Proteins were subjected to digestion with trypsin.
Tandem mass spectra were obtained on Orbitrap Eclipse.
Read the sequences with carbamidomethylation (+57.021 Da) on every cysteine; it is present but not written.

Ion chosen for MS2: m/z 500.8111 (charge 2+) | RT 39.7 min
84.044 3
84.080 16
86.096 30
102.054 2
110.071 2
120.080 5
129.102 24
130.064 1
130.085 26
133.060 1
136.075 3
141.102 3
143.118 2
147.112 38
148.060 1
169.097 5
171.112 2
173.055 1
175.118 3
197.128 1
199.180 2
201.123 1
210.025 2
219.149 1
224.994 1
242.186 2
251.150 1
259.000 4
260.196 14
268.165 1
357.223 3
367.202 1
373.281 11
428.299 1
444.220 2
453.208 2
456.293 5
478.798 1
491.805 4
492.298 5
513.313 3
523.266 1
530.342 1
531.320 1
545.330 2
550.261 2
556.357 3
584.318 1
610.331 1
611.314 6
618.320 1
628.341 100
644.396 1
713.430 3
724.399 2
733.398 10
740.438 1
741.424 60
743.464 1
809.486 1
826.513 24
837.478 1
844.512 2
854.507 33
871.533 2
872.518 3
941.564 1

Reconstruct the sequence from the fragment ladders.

Precursor m/z 500.8111 at 2+ works out to 999.608 Da neutral mass.

Starting from water plus a proton (19.018), the y series reads from the C-terminus:
y1 147.112: +128.094 = K
y2 260.196: +113.084 = L/I
y3 373.281: +113.085 = L/I
y5 545.330: +172.049 = a gap that fits D + G (order open)
y6 644.396: +99.066 = V
y7 743.464: +99.068 = V
y8 844.512: +101.048 = T
Remaining mass between the last y ion and MH+: 156.10 = R

The b-ion series, read from the N-terminus, with a start of 1.007 (one proton):
b(n) 357.223: +356.216 = residues left unassigned
b(n) 456.293: +99.070 = V
b(n) 513.313: +57.020 = G
b(n) 628.341: +115.028 = D
b(n) 741.424: +113.083 = L/I
b(n) 854.507: +113.083 = L/I
How far from the last b ion to MH+ minus water? 128.10 = K

The matched peptide is RTVVGDLLK, calculated mass 999.608 Da. Caveat: nothing in these steps tells L from I.

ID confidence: near certain
Matched peaks: 147.112 is y1; 260.196 is y2; 373.281 is y3; 545.330 is y5; 644.396 is y6; 743.464 is y7; 844.512 is y8; 357.223 is b3; 456.293 is b4; 513.313 is b5; 628.341 is b6; 741.424 is b7; 854.507 is b8; 129.102 is y1-H2O; 130.085 is y1-NH3; 242.186 is y2-H2O; 610.331 is b6-H2O; 611.314 is b6-NH3; 724.399 is b7-NH3; 837.478 is b8-NH3; 428.299 is a4; 713.430 is a7; 826.513 is a8; 491.805 is p-H2O++; 492.298 is p-NH3++; 173.055 is int. GD; 201.123 is int. TV; 84.080 is imm K-NH3; 86.096 is imm L/I